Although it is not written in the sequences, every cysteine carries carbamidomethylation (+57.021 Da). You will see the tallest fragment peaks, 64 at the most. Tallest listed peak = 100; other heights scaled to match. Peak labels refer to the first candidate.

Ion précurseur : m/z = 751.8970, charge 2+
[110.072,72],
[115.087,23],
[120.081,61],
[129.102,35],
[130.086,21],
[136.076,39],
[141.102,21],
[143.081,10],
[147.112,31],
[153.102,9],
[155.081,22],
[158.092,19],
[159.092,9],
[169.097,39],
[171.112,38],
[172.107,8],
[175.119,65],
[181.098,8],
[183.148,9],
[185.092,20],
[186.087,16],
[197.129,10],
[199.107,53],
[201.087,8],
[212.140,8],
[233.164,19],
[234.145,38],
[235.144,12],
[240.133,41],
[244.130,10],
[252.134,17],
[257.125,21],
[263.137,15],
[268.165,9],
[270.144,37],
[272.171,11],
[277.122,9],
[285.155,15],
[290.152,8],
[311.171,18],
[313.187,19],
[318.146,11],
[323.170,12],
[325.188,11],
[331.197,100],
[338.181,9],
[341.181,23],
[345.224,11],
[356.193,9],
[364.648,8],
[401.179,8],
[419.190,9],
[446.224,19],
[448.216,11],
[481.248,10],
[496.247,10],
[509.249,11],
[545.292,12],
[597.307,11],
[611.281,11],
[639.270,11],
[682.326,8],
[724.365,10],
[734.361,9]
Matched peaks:
147.112: y1 +K
234.145: y2 +S
331.197: y3 +P
446.224: y4 +D
545.292: y5 +V
199.107: b2 +TP
270.144: b3 +A
341.181: b4 +A
129.102: y1-18
130.086: y1-17
313.187: y3-18
181.098: b2-18
252.134: b3-18
323.170: b4-18
171.112: a2
240.133: int PAA
257.125: int AAN
285.155: int NAV
311.171: int PAAA
356.193: int ANAV
448.216: int NAVY
496.247: int PAAANA
136.076: immonium Y
Peptide: TPAAANAVYVVDPSK
ID confidence: almost certain
Modifications: none | Formula: C67H107N17O22 | Calculated monoisotopic mass: 1501.7777 Da | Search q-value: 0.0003 | Precursor neutral mass: 1501.779 Da | Termini: one end was not made by the enzyme

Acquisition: The sample analysed here came from Chlamydomonas reinhardtii. Sample conditions: strain: M32; genotype: wild type; material: isolated cilia. The proteins were cleaved with trypsin. Setup: Q Exactive HF, HCD.